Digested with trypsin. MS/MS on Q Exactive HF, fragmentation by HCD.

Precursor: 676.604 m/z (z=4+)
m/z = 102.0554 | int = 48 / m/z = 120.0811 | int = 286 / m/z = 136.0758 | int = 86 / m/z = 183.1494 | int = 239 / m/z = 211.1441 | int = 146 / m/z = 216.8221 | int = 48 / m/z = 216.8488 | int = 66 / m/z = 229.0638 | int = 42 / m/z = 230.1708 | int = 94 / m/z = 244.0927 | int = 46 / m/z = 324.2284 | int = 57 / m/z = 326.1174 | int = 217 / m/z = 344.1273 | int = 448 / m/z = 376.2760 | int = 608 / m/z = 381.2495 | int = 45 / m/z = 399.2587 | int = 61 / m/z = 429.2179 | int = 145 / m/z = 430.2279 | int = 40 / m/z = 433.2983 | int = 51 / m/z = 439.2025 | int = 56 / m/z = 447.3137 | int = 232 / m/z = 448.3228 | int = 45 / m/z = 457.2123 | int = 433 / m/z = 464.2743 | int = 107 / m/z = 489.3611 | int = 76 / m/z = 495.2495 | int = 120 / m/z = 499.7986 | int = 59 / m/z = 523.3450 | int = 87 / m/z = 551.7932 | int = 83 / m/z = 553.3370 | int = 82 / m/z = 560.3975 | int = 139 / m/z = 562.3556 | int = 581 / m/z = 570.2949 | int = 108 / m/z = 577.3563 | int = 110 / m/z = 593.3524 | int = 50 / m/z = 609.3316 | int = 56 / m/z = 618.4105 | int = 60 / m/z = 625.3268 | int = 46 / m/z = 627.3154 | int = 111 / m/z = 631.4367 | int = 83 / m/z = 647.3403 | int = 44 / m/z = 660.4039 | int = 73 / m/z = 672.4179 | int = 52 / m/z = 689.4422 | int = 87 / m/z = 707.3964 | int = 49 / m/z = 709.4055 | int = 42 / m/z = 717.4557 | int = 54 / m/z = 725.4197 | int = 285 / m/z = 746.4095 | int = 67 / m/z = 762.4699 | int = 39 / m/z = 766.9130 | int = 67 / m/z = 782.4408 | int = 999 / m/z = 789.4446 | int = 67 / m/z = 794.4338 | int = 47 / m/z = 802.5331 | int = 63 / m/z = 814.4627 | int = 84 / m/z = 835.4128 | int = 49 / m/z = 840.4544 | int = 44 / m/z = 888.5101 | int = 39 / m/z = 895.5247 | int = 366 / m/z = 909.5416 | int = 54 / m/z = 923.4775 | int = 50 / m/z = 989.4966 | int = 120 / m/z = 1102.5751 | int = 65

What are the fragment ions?
376.2760,y1
523.3450,y2
660.4039,y3
789.4446,y4
888.5101,y5
609.3316,y8 2+
709.4055,y10 2+
766.9130,y11 2+
840.4544,y12 2+
593.3524,b3
707.3964,b5
794.4338,b6
923.4775,b7
102.0554,immonium E
120.0811,immonium F
136.0758,immonium Y
230.1708,tag ion

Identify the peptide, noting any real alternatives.
(tmt)-YTVGGSETFDSLTDLVEHFK(tmt) (secure, 99%)

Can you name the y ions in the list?
y1, y2, y3, y4, y5, y8, y10, y11 and y12.

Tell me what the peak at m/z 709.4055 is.
You are looking at y10 2+ at m/z 709.4055, which corresponds to the last 10 residues (SLTDLVEHFK), charge 2+.

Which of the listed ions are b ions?
b3, b5, b6 and b7.

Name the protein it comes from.
Tyrosine-protein phosphatase non-receptor type 6 (Ptpn6, P81718), residues 178 to 197.